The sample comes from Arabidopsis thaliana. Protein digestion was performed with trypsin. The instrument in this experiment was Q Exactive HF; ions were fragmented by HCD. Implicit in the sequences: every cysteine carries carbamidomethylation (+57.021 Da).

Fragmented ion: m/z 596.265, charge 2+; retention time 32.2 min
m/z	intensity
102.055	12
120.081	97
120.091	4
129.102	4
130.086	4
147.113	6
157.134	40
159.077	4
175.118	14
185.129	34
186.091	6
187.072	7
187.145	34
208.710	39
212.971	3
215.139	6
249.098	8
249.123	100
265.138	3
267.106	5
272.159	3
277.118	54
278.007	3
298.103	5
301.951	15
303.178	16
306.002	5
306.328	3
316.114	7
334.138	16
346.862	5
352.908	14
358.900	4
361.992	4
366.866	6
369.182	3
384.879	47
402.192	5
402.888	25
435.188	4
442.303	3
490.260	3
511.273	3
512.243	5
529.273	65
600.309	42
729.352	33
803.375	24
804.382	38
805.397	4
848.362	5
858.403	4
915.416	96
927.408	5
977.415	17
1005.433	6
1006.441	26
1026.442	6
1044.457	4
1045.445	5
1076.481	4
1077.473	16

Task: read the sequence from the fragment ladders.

At charge 2+, a precursor m/z of 596.265 gives a neutral mass of 1190.515 Da.

Take water plus a proton (19.018) as the start and read the y series from the C-terminus:
y1 175.118: +156.100 = R
y2 303.178: +128.060 = Q
y4 529.273: +226.095 = a gap consistent with E + P
y5 600.309: +71.036 = A
y6 729.352: +129.043 = E
y7 858.403: +129.051 = E
y8 915.416: +57.013 = G
y9 1044.457: +129.041 = E
Gap between the last y ion and the whole peptide (MH+): 147.07 = F

b series read N-terminus first; origin at a proton (1.007):
b2 277.118: +276.111 = a gap consistent with E + F
b3 334.138: +57.020 = G

So far the sequence reads FEGEEA{226.095}QR, with masses in place of the unread parts.

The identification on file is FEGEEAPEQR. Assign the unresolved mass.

226.095 = PE (calculated 226.095)
The whole peptide comes to 1190.520 Da, against 1190.515 measured.

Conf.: 99%
Peak identities: 102.055 [immonium E] | 120.081 [immonium F] | 159.077 [int. EG-CO] | 175.118 [y1] | 187.072 [int. EG] | 249.123 [a2] | 277.118 [b2] | 298.103 [int. EGE-H2O] | 303.178 [y2] | 316.114 [int. EGE] | 334.138 [b3] | 512.243 [y4-NH3] | 529.273 [y4] | 600.309 [y5] | 729.352 [y6] | 858.403 [y7] | 915.416 [y8] | 1026.442 [y9-H2O] | 1044.457 [y9]